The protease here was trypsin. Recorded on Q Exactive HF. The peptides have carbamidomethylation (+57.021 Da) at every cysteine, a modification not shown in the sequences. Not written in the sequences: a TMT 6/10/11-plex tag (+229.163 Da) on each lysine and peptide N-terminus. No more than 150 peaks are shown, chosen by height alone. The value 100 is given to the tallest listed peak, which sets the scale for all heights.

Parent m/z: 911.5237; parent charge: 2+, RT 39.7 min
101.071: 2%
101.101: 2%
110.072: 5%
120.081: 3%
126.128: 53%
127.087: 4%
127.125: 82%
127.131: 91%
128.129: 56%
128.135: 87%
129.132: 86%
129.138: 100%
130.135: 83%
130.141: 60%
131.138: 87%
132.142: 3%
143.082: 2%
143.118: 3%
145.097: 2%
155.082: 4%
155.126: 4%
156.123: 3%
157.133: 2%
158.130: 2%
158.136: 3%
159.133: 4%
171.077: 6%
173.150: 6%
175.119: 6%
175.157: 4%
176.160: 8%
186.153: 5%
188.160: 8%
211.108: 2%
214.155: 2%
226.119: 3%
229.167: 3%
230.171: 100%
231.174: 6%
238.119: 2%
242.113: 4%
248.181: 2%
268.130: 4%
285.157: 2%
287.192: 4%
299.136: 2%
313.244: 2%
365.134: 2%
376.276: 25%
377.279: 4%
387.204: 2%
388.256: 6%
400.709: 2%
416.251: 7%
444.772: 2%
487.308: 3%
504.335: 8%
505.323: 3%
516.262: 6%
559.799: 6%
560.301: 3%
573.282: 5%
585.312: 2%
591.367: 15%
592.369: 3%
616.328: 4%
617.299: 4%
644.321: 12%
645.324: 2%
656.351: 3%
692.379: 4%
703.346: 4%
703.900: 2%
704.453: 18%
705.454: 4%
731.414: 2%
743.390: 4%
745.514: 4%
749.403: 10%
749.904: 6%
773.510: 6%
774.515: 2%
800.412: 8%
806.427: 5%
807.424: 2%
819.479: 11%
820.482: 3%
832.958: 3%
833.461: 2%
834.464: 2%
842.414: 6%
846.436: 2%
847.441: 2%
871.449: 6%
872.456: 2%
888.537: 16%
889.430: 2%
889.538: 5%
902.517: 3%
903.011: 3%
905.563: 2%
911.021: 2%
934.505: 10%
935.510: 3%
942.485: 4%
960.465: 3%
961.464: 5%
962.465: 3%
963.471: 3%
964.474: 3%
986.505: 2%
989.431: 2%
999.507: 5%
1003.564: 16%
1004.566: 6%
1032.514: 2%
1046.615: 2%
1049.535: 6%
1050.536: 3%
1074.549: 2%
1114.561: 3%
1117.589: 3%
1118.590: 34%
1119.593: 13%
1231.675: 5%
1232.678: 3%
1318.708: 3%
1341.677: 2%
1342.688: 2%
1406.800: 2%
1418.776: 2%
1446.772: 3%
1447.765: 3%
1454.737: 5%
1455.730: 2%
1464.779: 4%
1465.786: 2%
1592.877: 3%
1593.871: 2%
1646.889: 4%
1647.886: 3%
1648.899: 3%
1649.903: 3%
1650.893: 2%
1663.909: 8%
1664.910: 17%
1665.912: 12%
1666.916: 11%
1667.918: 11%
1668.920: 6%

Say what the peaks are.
[(376.276, "y1 +K"), (504.335, "y2 +Q"), (591.367, "y3 +S"), (704.453, "y4 +I"), (819.479, "y5 +D"), (934.505, "y6 +D"), (1049.535, "y7 +D"), (1406.800, "y8 +K"), (703.900, "y8^2"), (416.251, "b1 +W"), (773.510, "b2 +K"), (888.537, "b3 +D"), (1003.564, "b4 +D"), (1118.590, "b5 +D"), (559.799, "b5^2"), (1231.675, "b6 +I"), (1318.708, "b7 +S"), (1446.772, "b8 +Q"), (487.308, "y2-NH3"), (1032.514, "y7-NH3"), (516.262, "y7-H2O^2"), (388.256, "a1"), (745.514, "a2"), (1418.776, "a8"), (902.517, "p-H2O^2"), (703.346, "int KDDD"), (101.071, "imm Q"), (230.171, "intact tag"), (126.128, "reporter ion"), (127.125, "reporter ion"), (127.131, "reporter ion"), (128.129, "reporter ion"), (128.135, "reporter ion"), (129.132, "reporter ion"), (129.138, "reporter ion"), (130.135, "reporter ion"), (130.141, "reporter ion"), (131.138, "reporter ion"), (132.142, "reporter ion+i"), (231.174, "intact tag+i"), (377.279, "y1+i"), (560.301, "b5^2+i"), (592.369, "y3+i"), (705.454, "y4+i"), (774.515, "b2+i"), (820.482, "y5+i"), (889.538, "b3+i"), (903.011, "p-H2O^2+i"), (935.510, "y6+i"), (1004.566, "b4+i"), (1050.536, "y7+i"), (1119.593, "b5+i"), (1232.678, "b6+i"), (1447.765, "b8+i")]

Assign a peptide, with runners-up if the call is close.
WKDDDISQK - 99%

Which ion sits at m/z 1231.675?
m/z 1231.675 corresponds to b6, i.e. the first 6 residues (WKDDDI), charge 1+.